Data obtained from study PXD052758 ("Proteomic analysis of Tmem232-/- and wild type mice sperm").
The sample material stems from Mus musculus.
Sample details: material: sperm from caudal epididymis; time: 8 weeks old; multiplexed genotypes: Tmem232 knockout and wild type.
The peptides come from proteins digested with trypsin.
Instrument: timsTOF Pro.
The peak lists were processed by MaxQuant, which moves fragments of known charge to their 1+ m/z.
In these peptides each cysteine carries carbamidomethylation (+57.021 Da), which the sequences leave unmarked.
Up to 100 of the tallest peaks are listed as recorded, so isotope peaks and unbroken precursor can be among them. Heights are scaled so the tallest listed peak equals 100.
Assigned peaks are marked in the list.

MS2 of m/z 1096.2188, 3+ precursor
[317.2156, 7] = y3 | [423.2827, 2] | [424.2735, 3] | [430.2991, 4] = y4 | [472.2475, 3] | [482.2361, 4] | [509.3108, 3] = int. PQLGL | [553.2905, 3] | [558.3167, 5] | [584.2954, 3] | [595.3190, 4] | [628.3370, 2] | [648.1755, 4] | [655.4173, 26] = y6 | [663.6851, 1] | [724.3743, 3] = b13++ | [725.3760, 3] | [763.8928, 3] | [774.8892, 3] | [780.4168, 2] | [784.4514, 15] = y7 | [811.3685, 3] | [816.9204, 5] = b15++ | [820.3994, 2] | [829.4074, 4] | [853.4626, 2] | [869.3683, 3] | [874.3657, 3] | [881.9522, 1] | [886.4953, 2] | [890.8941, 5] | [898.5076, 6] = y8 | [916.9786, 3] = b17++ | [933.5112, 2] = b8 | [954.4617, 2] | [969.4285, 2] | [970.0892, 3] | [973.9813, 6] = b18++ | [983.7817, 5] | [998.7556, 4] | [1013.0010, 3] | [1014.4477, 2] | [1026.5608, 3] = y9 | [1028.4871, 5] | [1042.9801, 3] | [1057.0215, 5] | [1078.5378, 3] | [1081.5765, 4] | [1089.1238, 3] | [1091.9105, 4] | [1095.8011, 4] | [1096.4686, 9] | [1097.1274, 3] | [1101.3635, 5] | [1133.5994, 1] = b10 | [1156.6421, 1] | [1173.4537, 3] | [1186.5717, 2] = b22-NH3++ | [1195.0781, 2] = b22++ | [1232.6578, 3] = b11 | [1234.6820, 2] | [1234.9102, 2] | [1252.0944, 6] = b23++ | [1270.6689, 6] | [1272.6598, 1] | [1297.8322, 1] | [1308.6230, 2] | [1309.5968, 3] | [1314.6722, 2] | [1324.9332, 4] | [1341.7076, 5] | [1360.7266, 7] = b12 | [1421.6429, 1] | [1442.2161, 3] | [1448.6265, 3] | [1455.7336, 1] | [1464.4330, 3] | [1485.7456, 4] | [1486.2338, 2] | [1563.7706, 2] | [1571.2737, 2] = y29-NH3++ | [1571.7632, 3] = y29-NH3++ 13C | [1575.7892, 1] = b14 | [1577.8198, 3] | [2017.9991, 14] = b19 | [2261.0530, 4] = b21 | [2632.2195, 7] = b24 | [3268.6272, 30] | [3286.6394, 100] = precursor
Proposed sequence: KPPVPLDWAEVQSQGEANADQQNEPQLGLK
Estimated confidence: 99%
PTMs: none
Molecular formula: C143H224N40O49
Mass error: +2.4 ppm
Intensity explained: 52%
Source protein: SUMO-activating enzyme subunit 2 (Uba2, Q9Z1F9)
Organism: Mus musculus